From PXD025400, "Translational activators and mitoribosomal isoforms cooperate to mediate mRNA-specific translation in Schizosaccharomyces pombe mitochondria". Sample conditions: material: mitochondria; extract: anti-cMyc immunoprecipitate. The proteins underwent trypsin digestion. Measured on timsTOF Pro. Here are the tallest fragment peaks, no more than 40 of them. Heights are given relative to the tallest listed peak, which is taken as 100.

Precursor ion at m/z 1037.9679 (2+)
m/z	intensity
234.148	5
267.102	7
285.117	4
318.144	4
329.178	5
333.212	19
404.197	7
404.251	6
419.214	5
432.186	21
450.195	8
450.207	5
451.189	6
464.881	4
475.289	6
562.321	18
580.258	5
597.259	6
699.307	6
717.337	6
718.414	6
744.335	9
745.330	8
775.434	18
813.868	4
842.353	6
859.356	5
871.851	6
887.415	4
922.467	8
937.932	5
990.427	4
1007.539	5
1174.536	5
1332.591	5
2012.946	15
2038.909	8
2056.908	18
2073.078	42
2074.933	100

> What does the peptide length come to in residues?
Its length is 19 residues.

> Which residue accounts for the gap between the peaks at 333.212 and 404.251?
Measured gap 71.039 versus residue mass 71.037: a match to alanine (A).

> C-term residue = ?
That is lysine (K).

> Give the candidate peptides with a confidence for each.
NSTFFFDFM[+15.9949]M[+15.9949]GGVSAAVSK
Conf.: 99%
Next best: none

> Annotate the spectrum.
m/z 2074.93: precursor
m/z 432.19: b4-H2O
m/z 333.21: y3
m/z 775.43: y9
m/z 562.32: y6
m/z 744.34: b6
m/z 450.20: b4
m/z 922.47: y10
m/z 475.29: y5
m/z 597.26: b5
m/z 404.25: y4
m/z 718.41: y8
m/z 859.36: b7
m/z 234.15: y2
m/z 285.12: b3-H2O

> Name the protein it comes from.
ADP,ATP carrier protein (anc1, Q09188), residues 24 to 42.

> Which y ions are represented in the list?
y2, y3, y4, y5, y6, y8, y9 and y10.

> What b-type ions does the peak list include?
b4, b5, b6 and b7.

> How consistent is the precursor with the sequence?
Calculated m/z: 1037.9661; error: +1.8 ppm.